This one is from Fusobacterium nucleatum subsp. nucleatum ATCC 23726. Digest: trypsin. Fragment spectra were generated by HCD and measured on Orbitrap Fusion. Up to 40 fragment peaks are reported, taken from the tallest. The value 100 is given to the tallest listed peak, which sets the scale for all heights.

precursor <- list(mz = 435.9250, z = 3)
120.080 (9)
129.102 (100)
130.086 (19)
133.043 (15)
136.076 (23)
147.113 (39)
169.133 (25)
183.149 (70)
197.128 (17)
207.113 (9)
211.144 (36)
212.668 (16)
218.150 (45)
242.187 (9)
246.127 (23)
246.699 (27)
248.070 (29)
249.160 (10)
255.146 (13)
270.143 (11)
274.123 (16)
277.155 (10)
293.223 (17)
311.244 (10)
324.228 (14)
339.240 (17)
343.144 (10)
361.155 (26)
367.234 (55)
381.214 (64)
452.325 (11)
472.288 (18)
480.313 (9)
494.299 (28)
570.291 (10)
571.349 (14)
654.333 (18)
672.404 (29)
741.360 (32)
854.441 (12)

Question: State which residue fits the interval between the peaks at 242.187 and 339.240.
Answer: A gap of 97.053 fits proline (P), residue mass 97.053.

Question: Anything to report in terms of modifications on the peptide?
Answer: Yes, record carbamidomethylation on C7.

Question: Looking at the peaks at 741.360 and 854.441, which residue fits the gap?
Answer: The two peaks differ by 113.081; this matches leucine or isoleucine (L/I), residue mass 113.084.

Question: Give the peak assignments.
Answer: 147.113 [y1 +K] | 218.150 [y2 +A] | 381.214 [y3 +Y] | 494.299 [y4 +I] | 654.333 [y5 +C[Carbamidomethyl]] | 741.360 [y6 +S] | 854.441 [y7 +L] | 242.187 [b2 +IK] | 339.240 [b3 +P] | 452.325 [b4 +I] | 129.102 [y1-H2O] | 130.086 [y1-NH3] | 311.244 [a3] | 324.228 [internal PIL] | 343.144 [internal LSC[Carbamidomethyl]-H2O] | 361.155 [internal LSC[Carbamidomethyl]] | 133.043 [immonium C(cam)] | 136.076 [immonium Y]

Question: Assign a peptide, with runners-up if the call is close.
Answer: IKPILSC[Carbamidomethyl]IYAK
Confidence: almost certain, 99%

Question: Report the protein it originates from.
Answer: DNA polymerase III, beta subunit (dnaN, D5RFT5), residues 26 to 36.

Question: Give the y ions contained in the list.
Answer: y1, y2, y3, y4, y5, y6 and y7.

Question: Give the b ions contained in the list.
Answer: b2, b3 and b4.